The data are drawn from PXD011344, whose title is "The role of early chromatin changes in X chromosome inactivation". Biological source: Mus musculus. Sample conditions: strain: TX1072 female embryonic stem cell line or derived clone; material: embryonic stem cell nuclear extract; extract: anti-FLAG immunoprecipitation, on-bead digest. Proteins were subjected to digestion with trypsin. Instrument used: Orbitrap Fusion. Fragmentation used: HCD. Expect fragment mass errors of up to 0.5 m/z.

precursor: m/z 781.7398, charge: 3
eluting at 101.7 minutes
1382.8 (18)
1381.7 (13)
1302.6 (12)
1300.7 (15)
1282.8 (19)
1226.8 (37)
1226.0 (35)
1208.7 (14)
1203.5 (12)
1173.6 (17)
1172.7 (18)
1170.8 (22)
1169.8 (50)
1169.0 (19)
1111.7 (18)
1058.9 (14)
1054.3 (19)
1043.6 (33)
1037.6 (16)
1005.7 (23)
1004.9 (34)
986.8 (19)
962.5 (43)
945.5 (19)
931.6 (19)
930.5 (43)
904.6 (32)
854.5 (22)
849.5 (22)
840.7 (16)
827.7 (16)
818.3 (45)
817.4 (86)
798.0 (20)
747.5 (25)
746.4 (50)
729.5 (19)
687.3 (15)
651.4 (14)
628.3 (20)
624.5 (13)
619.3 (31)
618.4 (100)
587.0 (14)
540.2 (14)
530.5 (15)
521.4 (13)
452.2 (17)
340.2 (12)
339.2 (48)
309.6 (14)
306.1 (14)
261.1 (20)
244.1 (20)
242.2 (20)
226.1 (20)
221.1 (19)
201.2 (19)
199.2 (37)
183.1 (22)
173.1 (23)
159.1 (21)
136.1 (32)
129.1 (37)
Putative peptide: NADGSIQYLPIQLLAQPTAACR (prob. 90%)
Molecular formula: C102H167N29O32S
Explained intensity: 42%
Precursor neutral mass: 2342.198 Da
Fragment ions: 618.4 y6; 817.4 y8; 746.4 y7; 818.3 y8 M+1; 930.5 y9; 962.5 b9; 1043.6 y10; 136.1 Y immonium; 619.3 y6 M+1; 747.5 y7 M+1; 849.5 b8; 854.5 b16-H2O^2; 261.1 y2-NH3 or y5^2; 945.5 b9-NH3; 931.6 y9 M+1; 1172.7 b11; 1300.7 b12; 540.2 b6-H2O; 587.0 b11^2; 1381.7 y13; 521.4 y5